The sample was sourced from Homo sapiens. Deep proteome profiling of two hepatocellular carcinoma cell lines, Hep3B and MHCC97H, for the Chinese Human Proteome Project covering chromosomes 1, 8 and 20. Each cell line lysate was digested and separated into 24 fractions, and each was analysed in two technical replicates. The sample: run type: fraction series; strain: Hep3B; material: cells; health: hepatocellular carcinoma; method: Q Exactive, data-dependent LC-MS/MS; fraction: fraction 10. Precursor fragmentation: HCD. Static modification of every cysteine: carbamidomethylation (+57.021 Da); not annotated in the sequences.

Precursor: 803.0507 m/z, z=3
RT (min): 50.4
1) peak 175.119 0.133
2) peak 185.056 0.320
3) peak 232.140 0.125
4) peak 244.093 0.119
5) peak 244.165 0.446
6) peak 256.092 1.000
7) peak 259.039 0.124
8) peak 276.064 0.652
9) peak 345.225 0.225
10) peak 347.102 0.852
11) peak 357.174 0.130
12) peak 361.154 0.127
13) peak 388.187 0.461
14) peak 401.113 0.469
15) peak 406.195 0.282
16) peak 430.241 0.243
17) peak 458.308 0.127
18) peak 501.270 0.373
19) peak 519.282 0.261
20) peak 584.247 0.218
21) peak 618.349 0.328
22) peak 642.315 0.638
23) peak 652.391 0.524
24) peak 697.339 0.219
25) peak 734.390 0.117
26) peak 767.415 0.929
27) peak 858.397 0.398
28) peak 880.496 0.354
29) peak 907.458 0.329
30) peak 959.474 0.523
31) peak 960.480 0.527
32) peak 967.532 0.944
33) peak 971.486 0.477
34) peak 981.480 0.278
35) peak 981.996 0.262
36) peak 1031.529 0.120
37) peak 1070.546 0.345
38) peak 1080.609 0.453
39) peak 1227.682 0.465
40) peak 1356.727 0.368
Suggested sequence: DCAVSENFQEFLSLN(deam)GHLLGR
ID confidence: 0.99
Next best: none found
Calculated monoisotopic mass: 2406.1274 Da
Precursor mass error: +1.2 ppm
Matched intensity: 44%
Protein match: Apoptotic protease-activating factor 1 (APAF1, O14727)
Protein's organism: Homo sapiens
Interpreted peaks:
1) peak 175.119 0.133 y1
2) peak 185.056 0.320 none
3) peak 232.140 0.125 y2
4) peak 244.093 0.119 internal EN
5) peak 244.165 0.446 none
6) peak 256.092 1.000 none
7) peak 259.039 0.124 none
8) peak 276.064 0.652 b2
9) peak 345.225 0.225 y3
10) peak 347.102 0.852 b3
11) peak 357.174 0.130 none
12) peak 361.154 0.127 none
13) peak 388.187 0.461 none
14) peak 401.113 0.469 none
15) peak 406.195 0.282 none
16) peak 430.241 0.243 none
17) peak 458.308 0.127 y4
18) peak 501.270 0.373 none
19) peak 519.282 0.261 none
20) peak 584.247 0.218 none
21) peak 618.349 0.328 none
22) peak 642.315 0.638 none
23) peak 652.391 0.524 y6
24) peak 697.339 0.219 none
25) peak 734.390 0.117 y13-NH3^2
26) peak 767.415 0.929 y7
27) peak 858.397 0.398 none
28) peak 880.496 0.354 y8
29) peak 907.458 0.329 none
30) peak 959.474 0.523 none
31) peak 960.480 0.527 none
32) peak 967.532 0.944 y9
33) peak 971.486 0.477 none
34) peak 981.480 0.278 y17^2
35) peak 981.996 0.262 none
36) peak 1031.529 0.120 none
37) peak 1070.546 0.345 none
38) peak 1080.609 0.453 y10
39) peak 1227.682 0.465 y11
40) peak 1356.727 0.368 y12